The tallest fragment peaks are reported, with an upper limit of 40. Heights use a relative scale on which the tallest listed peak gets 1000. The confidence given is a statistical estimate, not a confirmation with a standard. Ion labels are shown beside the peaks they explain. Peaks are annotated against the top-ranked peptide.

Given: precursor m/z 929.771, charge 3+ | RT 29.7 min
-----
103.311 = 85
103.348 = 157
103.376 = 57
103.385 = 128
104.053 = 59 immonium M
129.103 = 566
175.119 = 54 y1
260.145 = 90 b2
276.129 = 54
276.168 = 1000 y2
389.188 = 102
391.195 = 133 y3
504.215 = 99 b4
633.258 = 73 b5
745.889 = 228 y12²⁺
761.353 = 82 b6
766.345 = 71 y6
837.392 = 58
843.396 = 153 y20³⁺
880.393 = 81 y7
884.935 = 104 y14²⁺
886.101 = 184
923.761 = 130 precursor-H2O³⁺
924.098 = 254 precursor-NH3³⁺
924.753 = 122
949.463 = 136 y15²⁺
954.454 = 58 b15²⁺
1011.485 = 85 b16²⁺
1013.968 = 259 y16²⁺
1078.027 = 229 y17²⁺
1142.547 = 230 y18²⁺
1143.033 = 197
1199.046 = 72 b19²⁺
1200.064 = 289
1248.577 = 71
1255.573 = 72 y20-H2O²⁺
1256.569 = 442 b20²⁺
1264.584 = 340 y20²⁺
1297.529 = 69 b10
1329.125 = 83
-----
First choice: MKDEEKEEYDLERLVNPYDDTR [95%]
PTMs: none
Elemental formula: C118H183N31O45S
Calculated mass: 2786.2705 Da
Intensity explained: 68%
Bonds covered: 12 of 21
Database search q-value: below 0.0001

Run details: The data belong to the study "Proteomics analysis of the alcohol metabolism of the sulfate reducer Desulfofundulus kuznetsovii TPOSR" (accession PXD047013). Sample origin: Desulfofundulus sp. TPOSR. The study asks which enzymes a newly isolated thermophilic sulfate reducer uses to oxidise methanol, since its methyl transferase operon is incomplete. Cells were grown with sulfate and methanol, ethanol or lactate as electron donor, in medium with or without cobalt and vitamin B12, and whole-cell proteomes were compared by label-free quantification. Recorded for this sample: strain: TPOSR (DSM 110707); genome: GCF_011393055.1; material: cells; treatment: lactate (20 mM) as electron donor; time: mid-exponential phase. The protease used was trypsin. The instrument in this experiment was Orbitrap Exploris 480; ions were fragmented by HCD.